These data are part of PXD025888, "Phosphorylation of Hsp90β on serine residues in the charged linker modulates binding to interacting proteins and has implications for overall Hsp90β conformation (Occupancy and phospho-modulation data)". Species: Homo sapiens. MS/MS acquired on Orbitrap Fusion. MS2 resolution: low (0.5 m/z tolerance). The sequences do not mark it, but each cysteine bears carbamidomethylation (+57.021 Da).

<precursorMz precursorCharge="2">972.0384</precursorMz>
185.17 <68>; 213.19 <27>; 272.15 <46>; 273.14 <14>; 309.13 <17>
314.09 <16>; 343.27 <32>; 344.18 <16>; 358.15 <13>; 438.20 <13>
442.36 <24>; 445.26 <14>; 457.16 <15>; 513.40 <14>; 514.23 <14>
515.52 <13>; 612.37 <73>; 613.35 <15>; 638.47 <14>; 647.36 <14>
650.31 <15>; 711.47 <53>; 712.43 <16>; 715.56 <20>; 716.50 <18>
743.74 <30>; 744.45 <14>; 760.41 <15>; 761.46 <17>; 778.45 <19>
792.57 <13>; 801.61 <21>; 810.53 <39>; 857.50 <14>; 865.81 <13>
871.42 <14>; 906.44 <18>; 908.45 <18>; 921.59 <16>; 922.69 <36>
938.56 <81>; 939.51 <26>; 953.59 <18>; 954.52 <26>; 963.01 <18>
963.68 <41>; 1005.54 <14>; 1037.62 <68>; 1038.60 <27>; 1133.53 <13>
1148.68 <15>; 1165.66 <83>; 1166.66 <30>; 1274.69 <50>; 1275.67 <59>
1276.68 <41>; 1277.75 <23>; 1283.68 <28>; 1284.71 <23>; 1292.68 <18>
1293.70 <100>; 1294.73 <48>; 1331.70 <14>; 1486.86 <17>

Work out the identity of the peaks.
- y11, 1293.70
- y10, 1165.66
- y8, 938.56
- y5, 612.37
- y9, 1037.62
- y1 or a2, 185.17
- y6, 711.47
- y11 M+1, 1294.73
- y7, 810.53
- y16^2+, 922.69
- y10 M+1, 1166.66
- b2, 213.19
- y9 M+1, 1038.60
- y8 M+1, 939.51
- y3, 442.36
- y14^2+, 801.61
- y12^2+, 715.56
- b7, 778.45
- b8, 906.44
- parent-H2O^2+, 963.01
- y13, 1486.86
- b7-NH3, 761.46
- y6 M+1, 712.43
- y2 or a3, 314.09
- y5 M+1, 613.35
- b7-H2O, 760.41
- b6, 650.31
- b4, 457.16
- y10-NH3, 1148.68
- b12, 1331.70
- b9, 1005.54
- b5, 514.23
- y11^2+, 647.36
- y7-H2O or y14-H2O^2+, 792.57
- b10, 1133.53

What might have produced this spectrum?
1) VLEDGK(+8)QQVQVVGLQER(+10) | near certain, 99%

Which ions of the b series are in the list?
b2, b4, b5, b6, b7, b8, b9, b10 and b12.

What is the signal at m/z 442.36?
m/z 442.36 is identified as y3, representing the last 3 residues (QER), charge 1+.

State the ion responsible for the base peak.
m/z 1293.70 is identified as y11, representing the last 11 residues (QQVQVVGLQER), charge 1+.